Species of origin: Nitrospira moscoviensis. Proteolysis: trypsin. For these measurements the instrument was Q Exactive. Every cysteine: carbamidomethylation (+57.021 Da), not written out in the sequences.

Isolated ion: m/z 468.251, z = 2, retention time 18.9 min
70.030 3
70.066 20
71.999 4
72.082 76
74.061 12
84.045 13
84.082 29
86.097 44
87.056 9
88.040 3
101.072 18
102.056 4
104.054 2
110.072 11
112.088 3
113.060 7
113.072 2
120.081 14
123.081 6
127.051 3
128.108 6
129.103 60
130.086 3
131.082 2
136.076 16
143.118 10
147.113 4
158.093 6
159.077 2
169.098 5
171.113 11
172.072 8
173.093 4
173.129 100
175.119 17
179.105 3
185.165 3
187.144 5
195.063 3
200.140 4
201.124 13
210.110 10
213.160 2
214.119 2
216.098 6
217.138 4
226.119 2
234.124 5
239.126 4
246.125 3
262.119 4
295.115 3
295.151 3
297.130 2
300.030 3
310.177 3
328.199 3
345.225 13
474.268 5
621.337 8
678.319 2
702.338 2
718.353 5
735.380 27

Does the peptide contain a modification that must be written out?
No modification to report.

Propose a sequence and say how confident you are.
TVNFEGLR [firm]

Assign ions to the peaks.
| m/z | ion |
|---|---|
| 72.082 | Imm-V |
| 74.061 | a1 |
| 84.045 | Imm-E-18 |
| 86.097 | Imm-L/I |
| 87.056 | Imm-N |
| 102.056 | Imm-E |
| 112.088 | Imm-R-17 |
| 120.081 | Imm-F |
| 143.118 | internal-GL-28 |
| 158.093 | y1-17 |
| 171.113 | internal-GL |
| 173.129 | a2 |
| 175.119 | y1 |
| 201.124 | b2 |
| 214.119 | internal-VN |
| 234.124 | internal-NF-28 |
| 262.119 | internal-NF |
| 328.199 | y3-17 |
| 345.225 | y3 |
| 474.268 | y4 |
| 621.337 | y5 |
| 718.353 | y6-17 |
| 735.380 | y6 |

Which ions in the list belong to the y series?
y1, y3, y4, y5 and y6.

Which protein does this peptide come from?
Outer membrane protein assembly factor BamA (NITMOv2_3540, A0A0K2GH52), residues 198 to 205.

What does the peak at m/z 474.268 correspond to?
m/z 474.268, ion y4, the last 4 residues (EGLR), charge 1+.

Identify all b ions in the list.
b2.